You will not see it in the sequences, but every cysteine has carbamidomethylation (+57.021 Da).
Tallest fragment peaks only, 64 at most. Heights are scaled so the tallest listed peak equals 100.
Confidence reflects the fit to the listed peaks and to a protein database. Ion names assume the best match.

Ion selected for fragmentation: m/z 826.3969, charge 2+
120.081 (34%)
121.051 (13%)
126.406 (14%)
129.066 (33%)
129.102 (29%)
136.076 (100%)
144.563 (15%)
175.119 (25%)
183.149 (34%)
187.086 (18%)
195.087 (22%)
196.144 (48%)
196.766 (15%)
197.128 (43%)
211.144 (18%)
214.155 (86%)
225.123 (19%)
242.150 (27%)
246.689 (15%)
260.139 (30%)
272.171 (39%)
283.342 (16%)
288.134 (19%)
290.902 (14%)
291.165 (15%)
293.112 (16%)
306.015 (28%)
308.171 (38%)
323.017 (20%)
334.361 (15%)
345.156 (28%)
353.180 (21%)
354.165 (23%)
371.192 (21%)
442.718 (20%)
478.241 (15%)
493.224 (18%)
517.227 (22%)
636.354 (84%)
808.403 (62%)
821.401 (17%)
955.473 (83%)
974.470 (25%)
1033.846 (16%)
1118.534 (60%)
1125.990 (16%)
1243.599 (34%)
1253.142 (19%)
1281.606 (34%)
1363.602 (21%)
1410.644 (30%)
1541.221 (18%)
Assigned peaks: y(1) (175.12), y(2) (272.17), y(5) (636.35), y(7) (808.40), y(8) (955.47), y(8)++ (478.24), y(9) (1118.53), y(10) (1281.61), y(11) (1410.64), b(2) (242.15), b(3) (371.19), b(2)-NH3 (225.12), b(3)-H2O (353.18), b(3)-NH3 (354.17), b(4)-NH3 (517.23), b(11)-NH3 (1363.60), a(2) (214.16), LP-CO internal (183.15), LP internal (211.14), EY internal (293.11), imm(F) (120.08), imm(Y) (136.08)
Possible peptides:
1. QIEYYFGDHNLPR (prob. 0.99)
Monoisotopic mass: 1650.7791 Da | Error: +0.1 ppm | Explained intensity: 57% | Backbone bonds with an ion: 8 of 12 | Species: Dicentrarchus labrax | Measured neutral mass: 1650.779 Da

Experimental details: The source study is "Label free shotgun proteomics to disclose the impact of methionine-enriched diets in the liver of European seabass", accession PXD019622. The sample material stems from Dicentrarchus labrax. Recorded for this sample: material: liver; time: 85 days of feeding. The digestion used trypsin. MS instrument: Q Exactive.